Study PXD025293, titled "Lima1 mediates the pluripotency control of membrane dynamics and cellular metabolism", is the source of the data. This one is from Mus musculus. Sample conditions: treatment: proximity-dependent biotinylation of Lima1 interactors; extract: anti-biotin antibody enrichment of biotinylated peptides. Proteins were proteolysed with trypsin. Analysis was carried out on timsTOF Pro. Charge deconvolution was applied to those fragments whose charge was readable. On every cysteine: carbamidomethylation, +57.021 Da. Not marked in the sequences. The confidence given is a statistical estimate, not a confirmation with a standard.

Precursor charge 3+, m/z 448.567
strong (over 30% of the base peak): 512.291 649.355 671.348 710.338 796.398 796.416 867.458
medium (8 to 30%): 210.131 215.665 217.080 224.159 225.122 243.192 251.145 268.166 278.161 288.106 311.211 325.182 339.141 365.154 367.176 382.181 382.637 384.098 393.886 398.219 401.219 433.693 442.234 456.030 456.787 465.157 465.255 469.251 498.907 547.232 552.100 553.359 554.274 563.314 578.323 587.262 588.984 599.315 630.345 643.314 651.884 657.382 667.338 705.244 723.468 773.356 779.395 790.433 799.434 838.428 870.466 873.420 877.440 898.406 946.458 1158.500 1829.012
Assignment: FSELAFHLHSR (90%)
Mods: none
Calculated mass: 1342.6782 Da
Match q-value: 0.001
Species: Mus musculus
Measured neutral mass: 1342.679 Da
Residues the ladder does not order: F1-L4, L8-R11
Annotation:
y_5^2: 325.182
y_3-NH3: 382.181
internal-FHL: 398.219
y_4: 512.291
y_5: 649.355
y_6-NH3: 779.395
y_6: 796.416
y_7: 867.458